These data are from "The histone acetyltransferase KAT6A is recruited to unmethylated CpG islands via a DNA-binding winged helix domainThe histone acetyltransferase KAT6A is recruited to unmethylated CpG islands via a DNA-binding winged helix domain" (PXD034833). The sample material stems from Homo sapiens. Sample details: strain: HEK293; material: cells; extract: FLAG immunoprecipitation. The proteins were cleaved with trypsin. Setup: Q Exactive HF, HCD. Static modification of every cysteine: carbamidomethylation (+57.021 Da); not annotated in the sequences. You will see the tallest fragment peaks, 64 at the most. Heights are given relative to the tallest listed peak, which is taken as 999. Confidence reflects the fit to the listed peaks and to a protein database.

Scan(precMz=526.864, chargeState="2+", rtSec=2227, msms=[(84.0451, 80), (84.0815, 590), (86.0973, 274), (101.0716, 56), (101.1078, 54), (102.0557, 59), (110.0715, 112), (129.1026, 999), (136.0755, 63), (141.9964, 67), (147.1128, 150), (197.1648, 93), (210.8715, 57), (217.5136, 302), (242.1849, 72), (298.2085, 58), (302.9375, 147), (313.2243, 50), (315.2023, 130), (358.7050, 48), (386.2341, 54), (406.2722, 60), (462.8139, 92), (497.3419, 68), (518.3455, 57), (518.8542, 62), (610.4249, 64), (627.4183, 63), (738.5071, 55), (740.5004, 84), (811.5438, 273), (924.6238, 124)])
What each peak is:
84.0815  Imm-K-NH3
86.0973  Imm-L/I
101.1078  a1
129.1026  y1-H2O
147.1128  y1
242.1849  b2
313.2243  b3
315.2023  y3
386.2341  y4
406.2722  y8++
462.8139  y9++
518.3455  parent-NH3++
627.4183  y6
740.5004  y7
811.5438  y8
924.6238  y9
Call: KLALLKAPAK
Posterior probability: 99%
Modified residues: none
Chemical formula: C50H93N13O11
Calculated monoisotopic mass: 1051.7118 Da
Share of listed intensity explained: 69%
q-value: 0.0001
Protein match: Leydig cell tumor 10 kDa protein homolog (C19orf53, Q9UNZ5)
Organism: Homo sapiens